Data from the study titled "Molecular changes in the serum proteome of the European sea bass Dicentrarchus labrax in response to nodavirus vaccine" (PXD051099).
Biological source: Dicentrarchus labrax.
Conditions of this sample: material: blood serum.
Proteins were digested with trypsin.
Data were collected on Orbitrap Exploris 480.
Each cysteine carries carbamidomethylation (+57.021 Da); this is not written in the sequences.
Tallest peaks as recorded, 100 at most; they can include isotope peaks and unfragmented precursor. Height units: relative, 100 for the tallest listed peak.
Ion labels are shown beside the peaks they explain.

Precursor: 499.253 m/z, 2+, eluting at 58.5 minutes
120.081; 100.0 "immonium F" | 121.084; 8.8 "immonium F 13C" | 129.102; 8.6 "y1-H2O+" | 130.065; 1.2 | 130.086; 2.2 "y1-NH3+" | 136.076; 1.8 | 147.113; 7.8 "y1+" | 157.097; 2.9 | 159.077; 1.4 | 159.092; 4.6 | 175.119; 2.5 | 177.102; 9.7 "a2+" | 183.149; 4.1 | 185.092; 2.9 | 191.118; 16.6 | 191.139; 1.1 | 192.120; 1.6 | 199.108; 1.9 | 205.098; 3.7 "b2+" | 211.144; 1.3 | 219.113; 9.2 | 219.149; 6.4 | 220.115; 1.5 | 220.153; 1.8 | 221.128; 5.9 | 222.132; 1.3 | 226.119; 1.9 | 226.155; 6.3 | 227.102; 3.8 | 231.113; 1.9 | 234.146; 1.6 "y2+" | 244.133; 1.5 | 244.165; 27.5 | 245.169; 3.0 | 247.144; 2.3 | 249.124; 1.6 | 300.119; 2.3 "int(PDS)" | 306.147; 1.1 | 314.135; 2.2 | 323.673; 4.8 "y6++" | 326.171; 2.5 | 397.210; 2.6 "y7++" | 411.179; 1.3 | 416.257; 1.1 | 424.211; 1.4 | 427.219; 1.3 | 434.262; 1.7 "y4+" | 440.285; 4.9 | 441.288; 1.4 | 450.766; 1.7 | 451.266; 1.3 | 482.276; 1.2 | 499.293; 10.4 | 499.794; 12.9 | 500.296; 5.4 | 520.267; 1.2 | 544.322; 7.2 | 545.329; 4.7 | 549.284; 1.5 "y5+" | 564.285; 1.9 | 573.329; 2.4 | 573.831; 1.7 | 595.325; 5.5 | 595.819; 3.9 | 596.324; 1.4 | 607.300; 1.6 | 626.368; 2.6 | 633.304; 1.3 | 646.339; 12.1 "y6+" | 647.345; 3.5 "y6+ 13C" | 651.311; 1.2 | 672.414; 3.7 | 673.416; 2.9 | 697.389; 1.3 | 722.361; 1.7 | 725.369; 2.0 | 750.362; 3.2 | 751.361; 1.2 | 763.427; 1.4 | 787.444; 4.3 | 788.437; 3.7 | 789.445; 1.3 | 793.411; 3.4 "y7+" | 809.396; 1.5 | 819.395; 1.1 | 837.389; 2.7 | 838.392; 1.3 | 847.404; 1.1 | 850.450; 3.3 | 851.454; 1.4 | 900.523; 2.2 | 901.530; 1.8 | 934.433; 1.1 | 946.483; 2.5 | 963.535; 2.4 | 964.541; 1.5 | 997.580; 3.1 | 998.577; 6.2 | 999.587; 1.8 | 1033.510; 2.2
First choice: GFFPDSISK
Assignment confidence: 0.99
Mods: none | Molecular formula: C47H68N10O14 | Calculated mass: 996.4916 Da | Share of listed intensity explained: 39% | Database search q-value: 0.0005 | Source protein: Apolipoprotein Ba (apoba, A0A8C4DSJ0) | Protein positions: 694-702 | Taxon: Dicentrarchus labrax | Observed mass: 996.491 Da | Order not shown by the fragments: G1-F2, S6-I7
Apparently also in the isolation window: VFTFPLDKGAAAVR (3+), giving 175.119 y1+, 247.144 b2+, 544.322 y6+, 672.414 y7+, 787.444 y8+, 900.523 y9+, 997.580 y10+